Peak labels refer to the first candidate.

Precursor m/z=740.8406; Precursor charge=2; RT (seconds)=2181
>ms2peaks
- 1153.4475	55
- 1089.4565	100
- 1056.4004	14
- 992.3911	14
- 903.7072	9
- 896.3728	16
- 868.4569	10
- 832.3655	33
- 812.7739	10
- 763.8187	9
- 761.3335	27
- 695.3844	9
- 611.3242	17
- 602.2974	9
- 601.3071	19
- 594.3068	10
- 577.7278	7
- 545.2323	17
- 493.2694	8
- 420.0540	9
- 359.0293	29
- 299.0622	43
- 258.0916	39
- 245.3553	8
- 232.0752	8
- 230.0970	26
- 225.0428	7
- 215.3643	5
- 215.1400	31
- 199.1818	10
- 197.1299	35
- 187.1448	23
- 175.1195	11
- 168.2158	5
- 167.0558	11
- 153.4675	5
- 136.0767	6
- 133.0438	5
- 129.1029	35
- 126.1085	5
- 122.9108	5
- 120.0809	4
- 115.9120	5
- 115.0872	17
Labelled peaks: 175.1195 = y1 +R; 896.3728 = y8; 1056.4004 = y9 +C[Carbamidomethyl]; 1153.4475 = y10 +P; 215.1400 = b2 +IT; 601.3071 = y6-CH4SO; 761.3335 = y7-CH4SO; 1089.4565 = y10-CH4SO; 197.1299 = b2-H2O; 187.1448 = a2; 133.0438 = Imm-C(cam)
Call: ITIPC[Carbamidomethyl]AC[Carbamidomethyl]GGTM[Oxidation]QR - 0.90
Mass error: +2.3 ppm
Intensity explained: 43%
Cleavages seen: 5 of 12
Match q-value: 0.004
Protein: Isoleucine--tRNA ligase (ileS, A0AAE6ITW3)
Position in protein: 526-538
Measured neutral mass: 1479.667 Da
Order not fixed by the main ion series: I1-T2, A6-Q12

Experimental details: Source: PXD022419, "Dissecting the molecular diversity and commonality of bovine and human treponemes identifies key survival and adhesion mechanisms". Experimental condition: material: cell pellet. Digestion protease: trypsin. The measurements were made on Q Exactive.